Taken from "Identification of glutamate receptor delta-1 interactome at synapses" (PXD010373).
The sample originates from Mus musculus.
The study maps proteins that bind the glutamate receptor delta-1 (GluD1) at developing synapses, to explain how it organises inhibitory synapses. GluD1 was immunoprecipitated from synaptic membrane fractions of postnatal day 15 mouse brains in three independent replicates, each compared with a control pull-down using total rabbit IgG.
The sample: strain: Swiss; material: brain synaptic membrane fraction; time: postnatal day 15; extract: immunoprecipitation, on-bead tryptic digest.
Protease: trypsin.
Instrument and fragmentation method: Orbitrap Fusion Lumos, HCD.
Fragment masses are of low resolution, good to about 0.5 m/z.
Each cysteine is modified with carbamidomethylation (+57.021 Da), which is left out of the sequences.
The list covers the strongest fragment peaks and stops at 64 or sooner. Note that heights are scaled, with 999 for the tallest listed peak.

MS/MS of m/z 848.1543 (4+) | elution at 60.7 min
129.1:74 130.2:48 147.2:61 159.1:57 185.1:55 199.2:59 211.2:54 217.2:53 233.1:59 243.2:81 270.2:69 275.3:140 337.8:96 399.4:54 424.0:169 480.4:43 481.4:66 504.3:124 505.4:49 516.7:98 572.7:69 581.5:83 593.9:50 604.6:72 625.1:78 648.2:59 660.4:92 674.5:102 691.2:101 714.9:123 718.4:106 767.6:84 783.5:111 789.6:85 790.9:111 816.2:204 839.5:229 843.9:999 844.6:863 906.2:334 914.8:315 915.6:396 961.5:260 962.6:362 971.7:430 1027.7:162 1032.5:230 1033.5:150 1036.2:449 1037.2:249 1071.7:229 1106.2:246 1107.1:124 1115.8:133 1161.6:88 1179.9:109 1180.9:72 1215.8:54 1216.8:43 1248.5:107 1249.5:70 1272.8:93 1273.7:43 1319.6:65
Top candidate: EMNEFIHREQNSLSLLEASEADGDAVNDKK
Certainty: 0.99
Modifications: none; Calculated monoisotopic mass: 3388.5841 Da; Bond coverage: 14 of 29; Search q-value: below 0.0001; From protein: Splicing factor, arginine/serine-rich 18 (Pnisr, B2RUA1); Protein's organism: Mus musculus; Measured neutral mass: 3388.588 Da
Labelled peaks: y1 147.2, y2 275.3, y4 504.3, y6 674.5, y6^2 337.8, y7 789.6, y8^2 424.0, y9 961.5, y9^2 481.4, y10 1032.5, y10^2 516.7, y11 1161.6, y11^2 581.5, y12 1248.5, y13 1319.6, y13^2 660.4, b9^2 593.9, b15^2 914.8, b16^2 971.7, b17^2 1036.2, b17^3 691.2, b18^2 1071.7, b20^2 1179.9, b22^2 1272.8, y1-18 129.1, b2-18 243.2, b16-18^2 962.6, b19-18^2 1106.2, a2 233.1, b11^2 or b18^3 714.9, b24^3 or b15-18^2 906.2, parent-18^4 843.9, y4 M+1 505.4, y10 M+1 1033.5, y12 M+1 1249.5